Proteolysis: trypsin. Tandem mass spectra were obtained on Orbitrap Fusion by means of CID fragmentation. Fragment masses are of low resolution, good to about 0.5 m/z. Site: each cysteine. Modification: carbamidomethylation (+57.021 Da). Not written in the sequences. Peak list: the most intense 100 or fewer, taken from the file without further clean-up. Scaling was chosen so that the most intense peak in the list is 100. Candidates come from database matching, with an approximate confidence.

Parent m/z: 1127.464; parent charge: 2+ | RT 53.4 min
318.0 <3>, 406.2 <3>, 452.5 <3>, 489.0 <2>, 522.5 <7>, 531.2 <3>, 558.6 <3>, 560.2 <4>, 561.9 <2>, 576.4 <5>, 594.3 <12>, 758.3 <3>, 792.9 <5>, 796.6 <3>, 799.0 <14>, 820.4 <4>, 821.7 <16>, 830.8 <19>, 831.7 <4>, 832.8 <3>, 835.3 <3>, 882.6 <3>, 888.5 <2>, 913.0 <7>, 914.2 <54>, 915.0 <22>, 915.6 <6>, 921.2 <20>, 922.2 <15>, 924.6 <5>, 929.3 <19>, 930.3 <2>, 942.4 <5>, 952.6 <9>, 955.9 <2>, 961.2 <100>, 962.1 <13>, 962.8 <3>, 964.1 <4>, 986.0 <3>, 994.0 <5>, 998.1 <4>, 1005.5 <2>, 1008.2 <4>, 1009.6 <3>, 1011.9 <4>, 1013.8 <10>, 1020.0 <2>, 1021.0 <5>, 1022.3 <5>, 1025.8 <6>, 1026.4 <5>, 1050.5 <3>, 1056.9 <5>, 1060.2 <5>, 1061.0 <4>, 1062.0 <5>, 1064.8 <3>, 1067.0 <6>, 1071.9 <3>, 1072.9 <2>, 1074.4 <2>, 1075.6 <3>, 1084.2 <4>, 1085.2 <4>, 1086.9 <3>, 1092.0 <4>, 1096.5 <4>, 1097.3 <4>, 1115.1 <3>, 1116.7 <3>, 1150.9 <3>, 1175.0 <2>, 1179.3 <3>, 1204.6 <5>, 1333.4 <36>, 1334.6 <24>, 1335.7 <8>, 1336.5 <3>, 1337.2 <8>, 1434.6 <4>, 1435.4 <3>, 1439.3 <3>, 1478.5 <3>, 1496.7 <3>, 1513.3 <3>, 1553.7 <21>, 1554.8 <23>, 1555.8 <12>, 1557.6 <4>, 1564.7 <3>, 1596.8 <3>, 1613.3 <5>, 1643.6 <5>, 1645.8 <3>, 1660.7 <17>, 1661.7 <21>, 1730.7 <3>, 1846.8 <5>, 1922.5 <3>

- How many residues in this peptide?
  Residues: 19.

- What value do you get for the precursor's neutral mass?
  That works out to 2252.913 Da: (m/z − 1.00728) × 2.

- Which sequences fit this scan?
  GFEPYPETPGEEYM[Oxidation]SDSM[Oxidation]R
Certainty: 0.99

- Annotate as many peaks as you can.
  y16++ = 961.2 | y11+ = 1333.4 | y11+ M+1 = 1334.6 | y14+ M+1 = 1661.7 | y7+ or b8+ = 921.2 | y14++ = 830.8 | y14+ = 1660.7 | y14-H2O++ = 821.7 | b5+ = 594.3 | b7+ = 820.4 | y12+ = 1434.6 | y6+ = 758.3 | y12+ M+1 = 1435.4 | b15+ = 1730.7 | b13+ = 1496.7 | y9+ = 1179.3 | b13-H2O+ = 1478.5

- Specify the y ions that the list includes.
  y6, y9, y11, y12, y14 and y16.

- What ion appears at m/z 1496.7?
  m/z 1496.7 is b13+: the first 13 residues (GFEPYPETPGEEY), charge 1+.

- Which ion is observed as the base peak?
  The m/z 961.2 peak is y16++, meaning the last 16 residues (PYPETPGEEYMSDSMR), charge 2+.

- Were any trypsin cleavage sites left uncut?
  None.